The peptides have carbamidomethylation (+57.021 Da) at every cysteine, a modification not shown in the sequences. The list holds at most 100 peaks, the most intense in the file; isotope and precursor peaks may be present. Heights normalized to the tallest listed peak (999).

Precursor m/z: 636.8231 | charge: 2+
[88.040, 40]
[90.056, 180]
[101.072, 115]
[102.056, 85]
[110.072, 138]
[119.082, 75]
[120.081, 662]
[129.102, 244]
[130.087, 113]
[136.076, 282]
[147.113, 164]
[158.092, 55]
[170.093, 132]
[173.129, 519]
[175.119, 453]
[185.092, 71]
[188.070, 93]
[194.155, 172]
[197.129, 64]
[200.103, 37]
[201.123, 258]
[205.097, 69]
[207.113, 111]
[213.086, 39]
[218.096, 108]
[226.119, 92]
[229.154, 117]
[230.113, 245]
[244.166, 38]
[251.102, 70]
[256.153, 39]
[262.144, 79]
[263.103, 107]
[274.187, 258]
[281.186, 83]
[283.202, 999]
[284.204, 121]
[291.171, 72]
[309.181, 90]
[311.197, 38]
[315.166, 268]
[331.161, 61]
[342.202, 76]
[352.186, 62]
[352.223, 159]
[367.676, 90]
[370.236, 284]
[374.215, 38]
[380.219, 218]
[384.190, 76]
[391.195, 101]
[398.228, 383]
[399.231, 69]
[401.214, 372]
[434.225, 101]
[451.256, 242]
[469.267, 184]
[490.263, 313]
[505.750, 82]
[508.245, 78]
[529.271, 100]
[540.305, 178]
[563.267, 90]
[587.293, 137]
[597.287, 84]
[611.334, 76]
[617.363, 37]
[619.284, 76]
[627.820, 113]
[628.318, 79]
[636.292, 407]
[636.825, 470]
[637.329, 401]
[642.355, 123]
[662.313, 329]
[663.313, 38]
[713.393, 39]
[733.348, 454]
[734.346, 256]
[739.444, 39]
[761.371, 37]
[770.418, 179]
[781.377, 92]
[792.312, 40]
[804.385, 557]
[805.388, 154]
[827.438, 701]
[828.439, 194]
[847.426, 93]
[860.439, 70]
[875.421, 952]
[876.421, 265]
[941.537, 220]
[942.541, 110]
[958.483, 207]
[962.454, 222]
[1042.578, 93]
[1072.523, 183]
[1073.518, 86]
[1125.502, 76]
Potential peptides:
1) SLNMGGALQPER 0.99
Modified residues: none
Molecular formula: C52H89N17O18S
Calculated monoisotopic mass: 1271.6292 Da
From protein: ABC transporter ATP-binding protein (MXAN_5168, Q1D202)
Residues: 101-112
Labelled peaks:
827.438 → y8
173.129 → a2
636.825 → precursor++
175.119 → y1
637.329 → precursor++ isotope
401.214 → y3
315.166 → b3
201.123 → b2
958.483 → y9
828.439 → y8 isotope
1072.523 → y10
770.418 → y7
642.355 → y5
101.072 → imm Q
627.820 → precursor-H2O++
529.271 → y4
1073.518 → y10 isotope
102.056 → imm E
628.318 → precursor-H2O++ isotope
384.190 → y3-NH3
158.092 → y1-NH3
713.393 → y6

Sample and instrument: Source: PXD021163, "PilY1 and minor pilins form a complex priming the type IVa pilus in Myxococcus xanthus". The sample analysed here came from Myxococcus xanthus DK 1622. Conditions of this sample: strain: DK1622 derivative. The digestion used trypsin. The peptides were measured on Q Exactive.